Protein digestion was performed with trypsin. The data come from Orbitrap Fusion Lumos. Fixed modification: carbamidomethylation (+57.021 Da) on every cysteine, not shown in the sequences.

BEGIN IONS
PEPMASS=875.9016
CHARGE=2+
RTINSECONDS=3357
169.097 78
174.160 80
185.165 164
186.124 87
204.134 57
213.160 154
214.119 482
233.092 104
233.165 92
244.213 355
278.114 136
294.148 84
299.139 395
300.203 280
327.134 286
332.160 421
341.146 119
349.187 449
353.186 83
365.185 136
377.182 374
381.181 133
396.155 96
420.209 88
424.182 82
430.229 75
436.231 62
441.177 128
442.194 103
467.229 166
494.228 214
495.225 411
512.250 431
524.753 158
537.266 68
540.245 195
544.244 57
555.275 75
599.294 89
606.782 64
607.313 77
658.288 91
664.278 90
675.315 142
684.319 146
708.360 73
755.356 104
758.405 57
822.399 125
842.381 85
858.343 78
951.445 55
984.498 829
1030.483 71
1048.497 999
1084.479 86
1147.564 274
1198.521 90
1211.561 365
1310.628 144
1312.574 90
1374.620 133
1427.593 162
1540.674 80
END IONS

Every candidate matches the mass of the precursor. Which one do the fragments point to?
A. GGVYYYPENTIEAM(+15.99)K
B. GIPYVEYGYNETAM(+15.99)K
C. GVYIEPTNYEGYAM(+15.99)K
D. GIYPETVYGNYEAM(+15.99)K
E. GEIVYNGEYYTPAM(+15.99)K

A; GGVYYYPENTIEAM(+15.99)K. For the b and y ions, the match counts are 14 for A, 3 for B, 2 for C, 3 for D and 2 for E.

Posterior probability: 99%
Explained peaks: 294.15 (y2); 365.19 (y3); 494.23 (y4); 607.31 (y5); 708.36 (y6); 822.40 (y7); 951.45 (y8); 1048.50 (y9); 524.75 (y9^2); 1211.56 (y10); 1374.62 (y11); 214.12 (b3); 377.18 (b4); 540.25 (b5); 430.23 (y4-CH4SO); 758.41 (y7-CH4SO); 984.50 (y9-CH4SO); 1030.48 (y9-H2O); 1147.56 (y10-CH4SO); 1310.63 (y11-CH4SO); 186.12 (a3); 349.19 (a4); 512.25 (a5); 341.15 (PEN internal); 442.19 (PENT internal); 555.28 (PENTI internal); 684.32 (PENTIE internal)